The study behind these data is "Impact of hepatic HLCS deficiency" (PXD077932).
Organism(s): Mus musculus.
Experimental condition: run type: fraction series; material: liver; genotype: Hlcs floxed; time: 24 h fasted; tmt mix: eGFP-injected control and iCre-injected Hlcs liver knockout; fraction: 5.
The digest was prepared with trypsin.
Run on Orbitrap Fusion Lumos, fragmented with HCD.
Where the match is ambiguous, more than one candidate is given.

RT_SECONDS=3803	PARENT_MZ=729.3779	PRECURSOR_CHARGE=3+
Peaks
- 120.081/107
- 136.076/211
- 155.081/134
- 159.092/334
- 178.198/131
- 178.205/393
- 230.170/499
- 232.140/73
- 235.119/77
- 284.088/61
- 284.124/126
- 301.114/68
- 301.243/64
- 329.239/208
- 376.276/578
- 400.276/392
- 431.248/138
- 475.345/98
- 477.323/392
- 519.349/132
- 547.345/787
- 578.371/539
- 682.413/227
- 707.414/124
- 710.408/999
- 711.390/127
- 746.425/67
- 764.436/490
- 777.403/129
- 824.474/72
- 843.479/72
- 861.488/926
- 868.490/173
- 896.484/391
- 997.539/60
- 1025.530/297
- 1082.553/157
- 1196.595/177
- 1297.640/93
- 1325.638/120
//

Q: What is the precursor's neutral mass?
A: Neutral mass = 3 × (m/z − 1.00728) = 2185.112 Da.

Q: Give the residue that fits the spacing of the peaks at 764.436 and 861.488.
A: The residue mass of proline (P) is 97.053, which matches the gap of 97.052.

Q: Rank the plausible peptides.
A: (+229.16)-VAFYWEGNEPGETTK(+229.16)
Probability correct: 0.99
Next best: nothing close

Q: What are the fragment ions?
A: 710.408 is b4, 861.488 is y6, 547.345 is b3, 376.276 is y1, 578.371 is y3, 230.170 is intact tag, 764.436 is y5, 477.323 is y2, 400.276 is b2, 896.484 is b5, 159.092 is immonium W, 1025.530 is b6, 682.413 is a4, 136.076 is immonium Y, 329.239 is b1, 1196.595 is b8, 868.490 is a5, 1082.553 is b7, 431.248 is y6^2, 155.081 is int. PG, 519.349 is a3, 284.124 is int. EPG, 707.414 is y4, 1325.638 is b9, 120.081 is immonium F, 1297.640 is a9, 843.479 is y6-H2O, 301.114 is int. EGN, 746.425 is y5-H2O, 301.243 is a1, 997.539 is a6

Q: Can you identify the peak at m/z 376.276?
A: m/z 376.276: y1, the last residue (K), charge 1+.

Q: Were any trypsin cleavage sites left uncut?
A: None present.